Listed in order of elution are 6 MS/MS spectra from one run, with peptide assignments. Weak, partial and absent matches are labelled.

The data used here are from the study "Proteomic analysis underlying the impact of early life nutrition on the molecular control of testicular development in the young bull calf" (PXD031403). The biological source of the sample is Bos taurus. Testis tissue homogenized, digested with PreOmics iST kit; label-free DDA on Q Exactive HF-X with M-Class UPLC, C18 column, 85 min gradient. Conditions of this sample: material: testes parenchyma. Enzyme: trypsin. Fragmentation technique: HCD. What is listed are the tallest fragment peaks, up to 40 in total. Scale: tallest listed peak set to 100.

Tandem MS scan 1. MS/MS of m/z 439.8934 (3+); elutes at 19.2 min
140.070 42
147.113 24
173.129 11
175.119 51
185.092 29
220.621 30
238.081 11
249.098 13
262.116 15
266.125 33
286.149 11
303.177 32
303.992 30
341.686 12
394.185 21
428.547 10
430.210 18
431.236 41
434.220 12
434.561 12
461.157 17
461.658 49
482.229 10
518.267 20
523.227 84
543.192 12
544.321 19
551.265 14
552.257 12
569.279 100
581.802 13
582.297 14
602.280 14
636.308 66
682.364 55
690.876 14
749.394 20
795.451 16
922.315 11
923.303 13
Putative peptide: HQQELLEHQR
Assignment confidence: 99%
PTMs: none
Molecular formula: C55H88N20O18
Precursor mass error: -0.1 ppm
Source protein: Histone deacetylase (HDAC4, A0A3Q1LWE9)
Assigned peaks:
140.070 42 ?
147.113 24 ?
173.129 11 ?
175.119 51 y1
185.092 29 ?
220.621 30 y3++
238.081 11 ?
249.098 13 b2-NH3
262.116 15 b4++
266.125 33 b2
286.149 11 y2-NH3
303.177 32 y2
303.992 30 ?
341.686 12 y5++
394.185 21 b3
428.547 10 ?
430.210 18 ?
431.236 41 ?
434.220 12 prec-NH3+++
434.561 12 ?
461.157 17 ?
461.658 49 ?
482.229 10 ?
518.267 20 y8-NH3++
523.227 84 b4
543.192 12 ?
544.321 19 ?
551.265 14 y4-H2O
552.257 12 y4-NH3
569.279 100 y4
581.802 13 y9-H2O++
582.297 14 y9-NH3++
602.280 14 ?
636.308 66 b5
682.364 55 y5
690.876 14 ?
749.394 20 b6
795.451 16 y6
922.315 11 ?
923.303 13 ?

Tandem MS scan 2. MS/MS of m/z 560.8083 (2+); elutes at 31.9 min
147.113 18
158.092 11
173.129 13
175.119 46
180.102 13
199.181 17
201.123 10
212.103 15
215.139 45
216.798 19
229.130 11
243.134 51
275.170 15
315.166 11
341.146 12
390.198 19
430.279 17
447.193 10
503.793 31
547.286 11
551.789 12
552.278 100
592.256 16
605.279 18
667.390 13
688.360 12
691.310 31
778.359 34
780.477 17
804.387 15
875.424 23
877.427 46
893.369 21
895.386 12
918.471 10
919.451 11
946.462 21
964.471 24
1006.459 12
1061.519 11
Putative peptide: NPEIQAALHK
Assignment confidence: 90%
PTMs: none
Molecular formula: C49H81N15O15
Precursor mass error: -1.4 ppm
Source protein: Cytochrome P450 family 27 subfamily A member 1 (CYP27A1, F6QQE8)
Assigned peaks:
147.113 18 y1
158.092 11 ?
173.129 13 ?
175.119 46 ?
180.102 13 ?
199.181 17 ?
201.123 10 ?
212.103 15 b2
215.139 45 ?
216.798 19 ?
229.130 11 ?
243.134 51 ?
275.170 15 ?
315.166 11 ?
341.146 12 b3
390.198 19 ?
430.279 17 ?
447.193 10 ?
503.793 31 y9++
547.286 11 ?
551.789 12 ?
552.278 100 ?
592.256 16 ?
605.279 18 ?
667.390 13 y6
688.360 12 ?
691.310 31 ?
778.359 34 ?
780.477 17 y7
804.387 15 ?
875.424 23 ?
877.427 46 ?
893.369 21 ?
895.386 12 ?
918.471 10 ?
919.451 11 ?
946.462 21 ?
964.471 24 ?
1006.459 12 ?
1061.519 11 ?
Likely co-fragmented peptide: LEVSVDSDQK (2+), giving 243.134 [b2], 275.170 [y2], 390.198 [y3], 592.256 [y5], 778.359 [y7], 877.427 [y8]

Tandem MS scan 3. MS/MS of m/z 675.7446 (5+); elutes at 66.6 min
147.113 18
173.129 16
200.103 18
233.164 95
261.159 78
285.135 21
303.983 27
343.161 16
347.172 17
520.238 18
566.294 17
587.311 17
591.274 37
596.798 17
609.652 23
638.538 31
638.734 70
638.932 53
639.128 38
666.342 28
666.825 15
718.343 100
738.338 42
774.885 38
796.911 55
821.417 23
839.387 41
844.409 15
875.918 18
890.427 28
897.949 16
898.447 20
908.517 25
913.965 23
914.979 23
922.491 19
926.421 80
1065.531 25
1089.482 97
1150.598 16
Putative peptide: ADFREPNAEVPRPIPHIGADYIPTEEERR
Assignment confidence: 60%
Assigned peaks:
147.113 18 ?
173.129 16 ?
200.103 18 ?
233.164 95 ?
261.159 78 ?
285.135 21 ?
303.983 27 ?
343.161 16 ?
347.172 17 ?
520.238 18 ?
566.294 17 ?
587.311 17 ?
591.274 37 ?
596.798 17 y9++
609.652 23 b16+++
638.538 31 ?
638.734 70 ?
638.932 53 ?
639.128 38 ?
666.342 28 b18+++
666.825 15 ?
718.343 100 y5
738.338 42 ?
774.885 38 y13++
796.911 55 b14++
821.417 23 ?
839.387 41 ?
844.409 15 ?
875.918 18 ?
890.427 28 ?
897.949 16 ?
898.447 20 y7-H2O
908.517 25 ?
913.965 23 b16++
914.979 23 ?
922.491 19 ?
926.421 80 ?
1065.531 25 ?
1089.482 97 ?
1150.598 16 ?
Likely co-fragmented peptide: LFYSTFATEDR (2+), giving 261.159 [b2], 520.238 [y4], 591.274 [y5], 738.338 [y6], 839.387 [y7], 926.421 [y8], 1089.482 [y9]

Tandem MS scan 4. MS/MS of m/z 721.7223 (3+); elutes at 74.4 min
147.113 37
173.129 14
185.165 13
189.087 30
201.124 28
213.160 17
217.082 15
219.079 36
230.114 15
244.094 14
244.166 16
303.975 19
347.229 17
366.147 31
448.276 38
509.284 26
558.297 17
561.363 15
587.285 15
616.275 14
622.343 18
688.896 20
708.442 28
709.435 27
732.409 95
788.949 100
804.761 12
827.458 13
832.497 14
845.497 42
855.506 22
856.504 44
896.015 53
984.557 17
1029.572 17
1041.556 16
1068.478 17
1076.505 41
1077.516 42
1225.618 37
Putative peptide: GGEETLLSAEHIVIATGGRPR
Assignment confidence: 90%
PTMs: none
Molecular formula: C92H155N29O31
Precursor mass error: +0.3 ppm
Source protein: Thioredoxin reductase 2, mitochondrial (TXNRD2, Q9N2I8)
Assigned peaks:
147.113 37 ?
173.129 14 ?
185.165 13 ?
189.087 30 ?
201.124 28 ?
213.160 17 ?
217.082 15 ?
219.079 36 ?
230.114 15 int ATG
244.094 14 b3
244.166 16 ?
303.975 19 ?
347.229 17 ?
366.147 31 ?
448.276 38 ?
509.284 26 ?
558.297 17 ?
561.363 15 ?
587.285 15 ?
616.275 14 ?
622.343 18 ?
688.896 20 y13++
708.442 28 ?
709.435 27 ?
732.409 95 y14++
788.949 100 y15++
804.761 12 ?
827.458 13 ?
832.497 14 ?
845.497 42 y16++
855.506 22 ?
856.504 44 ?
896.015 53 y17++
984.557 17 ?
1029.572 17 ?
1041.556 16 ?
1068.478 17 ?
1076.505 41 ?
1077.516 42 ?
1225.618 37 ?

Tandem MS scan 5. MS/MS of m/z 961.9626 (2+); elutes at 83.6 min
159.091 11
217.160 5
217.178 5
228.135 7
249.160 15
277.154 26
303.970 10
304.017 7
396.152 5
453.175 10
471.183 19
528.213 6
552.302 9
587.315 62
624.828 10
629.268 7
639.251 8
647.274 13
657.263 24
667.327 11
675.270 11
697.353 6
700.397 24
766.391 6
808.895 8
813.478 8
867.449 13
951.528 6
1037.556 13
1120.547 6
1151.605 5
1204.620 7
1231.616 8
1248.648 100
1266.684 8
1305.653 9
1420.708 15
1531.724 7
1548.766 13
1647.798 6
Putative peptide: ETGSGGWPNGLTVDYLEK
Assignment confidence: 90%
PTMs: none
Molecular formula: C85H127N21O30
Precursor mass error: +2.5 ppm
Source protein: Prolow-density lipoprotein receptor-related protein 1 (LRP1, E1BGJ0)
Assigned peaks:
159.091 11 imm. W
217.160 5 ?
217.178 5 ?
228.135 7 ?
249.160 15 int YL-CO
277.154 26 int YL
303.970 10 ?
304.017 7 ?
396.152 5 ?
453.175 10 ?
471.183 19 b6-H2O
528.213 6 ?
552.302 9 y4
587.315 62 ?
624.828 10 y11++
629.268 7 ?
639.251 8 ?
647.274 13 a7
657.263 24 b7-H2O
667.327 11 y5
675.270 11 b7
697.353 6 ?
700.397 24 ?
766.391 6 y6
808.895 8 ?
813.478 8 ?
867.449 13 y7
951.528 6 ?
1037.556 13 y9
1120.547 6 ?
1151.605 5 y10
1204.620 7 ?
1231.616 8 y11-NH3
1248.648 100 y11
1266.684 8 ?
1305.653 9 ?
1420.708 15 ?
1531.724 7 y14-NH3
1548.766 13 y14
1647.798 6 ?

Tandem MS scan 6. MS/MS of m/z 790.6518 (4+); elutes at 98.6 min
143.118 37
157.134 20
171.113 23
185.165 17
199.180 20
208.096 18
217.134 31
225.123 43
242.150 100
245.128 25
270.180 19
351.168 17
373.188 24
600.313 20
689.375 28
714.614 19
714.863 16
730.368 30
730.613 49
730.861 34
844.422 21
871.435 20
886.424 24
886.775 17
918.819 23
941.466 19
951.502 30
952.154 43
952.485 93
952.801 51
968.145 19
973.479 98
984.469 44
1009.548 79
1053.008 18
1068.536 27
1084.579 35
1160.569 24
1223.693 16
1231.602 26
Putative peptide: IQPFQNLTLHPAC(cam)SALHYSLQLFEGM(ox)K
Assignment confidence: 60%
Assigned peaks:
143.118 37 ?
157.134 20 ?
171.113 23 ?
185.165 17 ?
199.180 20 ?
208.096 18 ?
217.134 31 ?
225.123 43 b2-NH3
242.150 100 b2
245.128 25 ?
270.180 19 ?
351.168 17 y3
373.188 24 int QPF
600.313 20 int PFQNL
689.375 28 ?
714.614 19 ?
714.863 16 ?
730.368 30 ?
730.613 49 ?
730.861 34 ?
844.422 21 ?
871.435 20 ?
886.424 24 ?
886.775 17 ?
918.819 23 ?
941.466 19 ?
951.502 30 ?
952.154 43 ?
952.485 93 ?
952.801 51 ?
968.145 19 ?
973.479 98 y25+++
984.469 44 y17++
1009.548 79 ?
1053.008 18 y18++
1068.536 27 y9
1084.579 35 ?
1160.569 24 ?
1223.693 16 ?
1231.602 26 y10